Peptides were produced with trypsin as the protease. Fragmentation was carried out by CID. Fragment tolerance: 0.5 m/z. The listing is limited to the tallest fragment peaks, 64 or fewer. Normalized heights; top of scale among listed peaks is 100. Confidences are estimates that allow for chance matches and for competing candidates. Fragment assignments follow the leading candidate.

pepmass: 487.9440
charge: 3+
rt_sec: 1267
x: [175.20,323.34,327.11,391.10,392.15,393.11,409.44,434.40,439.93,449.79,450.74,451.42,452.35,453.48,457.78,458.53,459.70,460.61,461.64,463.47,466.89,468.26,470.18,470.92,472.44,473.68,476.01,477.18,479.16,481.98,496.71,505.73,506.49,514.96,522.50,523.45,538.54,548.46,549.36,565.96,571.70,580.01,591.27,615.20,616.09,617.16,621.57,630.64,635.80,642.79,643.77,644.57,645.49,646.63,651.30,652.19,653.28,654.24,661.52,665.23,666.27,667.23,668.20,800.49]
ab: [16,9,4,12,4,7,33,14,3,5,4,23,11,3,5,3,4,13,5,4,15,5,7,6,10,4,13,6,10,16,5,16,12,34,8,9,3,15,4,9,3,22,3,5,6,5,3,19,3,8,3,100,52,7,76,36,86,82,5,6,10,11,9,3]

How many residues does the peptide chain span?
The peptide has 9 residues.

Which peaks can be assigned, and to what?
175.20: y1 | 323.34: y5++ | 409.44: b4++ | 434.40: b1 | 514.96: y8++ | 523.45: b6++ | 548.46: y4 or b2 | 580.01: b7++ | 644.57: b8++ | 661.52: b3

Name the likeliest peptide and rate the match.
1. [TMTpro]-ENLRPMIER (almost certain, 98%)

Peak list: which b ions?
b1, b3, b4, b6, b7 and b8.

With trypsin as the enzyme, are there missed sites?
None present.

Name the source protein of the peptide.
Dedicator of cytokinesis protein 8 (DOCK8, Q8NF50), residues 2055 to 2063.